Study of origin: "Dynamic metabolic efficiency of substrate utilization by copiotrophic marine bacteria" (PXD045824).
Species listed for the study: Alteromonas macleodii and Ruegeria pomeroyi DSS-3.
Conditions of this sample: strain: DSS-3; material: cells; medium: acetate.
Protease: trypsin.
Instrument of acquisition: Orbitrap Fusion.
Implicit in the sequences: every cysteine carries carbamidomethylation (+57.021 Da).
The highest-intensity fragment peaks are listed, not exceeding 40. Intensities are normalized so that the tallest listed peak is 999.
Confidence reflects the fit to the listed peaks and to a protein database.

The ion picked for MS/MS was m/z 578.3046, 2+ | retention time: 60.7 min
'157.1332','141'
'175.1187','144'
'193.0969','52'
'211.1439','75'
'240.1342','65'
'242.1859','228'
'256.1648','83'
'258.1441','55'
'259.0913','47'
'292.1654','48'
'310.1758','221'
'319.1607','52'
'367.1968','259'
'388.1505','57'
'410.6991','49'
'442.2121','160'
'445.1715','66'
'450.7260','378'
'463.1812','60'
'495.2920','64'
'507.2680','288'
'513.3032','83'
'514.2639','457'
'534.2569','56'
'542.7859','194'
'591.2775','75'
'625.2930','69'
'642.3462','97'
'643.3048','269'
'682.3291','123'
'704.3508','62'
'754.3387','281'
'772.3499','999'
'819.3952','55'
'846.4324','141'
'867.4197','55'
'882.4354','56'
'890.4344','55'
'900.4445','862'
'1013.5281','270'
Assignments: 310.18 = y2, 367.20 = y3, 514.26 = y4, 643.30 = y5, 772.35 = y6, 900.44 = y7, 450.73 = y7++, 1013.53 = y8, 507.27 = y8++, 542.79 = y9++, 256.16 = b3, 513.30 = b5, 642.35 = b6, 846.43 = b8, 292.17 = y2-H2O, 625.29 = y5-H2O, 754.34 = y6-H2O, 882.44 = y7-H2O, 442.21 = y7-NH3++, 495.29 = b5-H2O, 240.13 = internal-KE-H2O, 242.19 = internal-LK, 258.14 = internal-KE, 259.09 = internal-EE, 463.18 = internal-EEFG, 534.26 = internal-KEEF
Best candidate: AALKEEFGYK
Match confidence: almost certain, 99%
PTMs: none
Calculated mass: 1154.5972 Da
Mass error: -2.2 ppm
Bonds covered: 8 of 9
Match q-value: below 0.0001
Measured neutral mass: 1154.595 Da
Stretches of unproven order: Y9-K10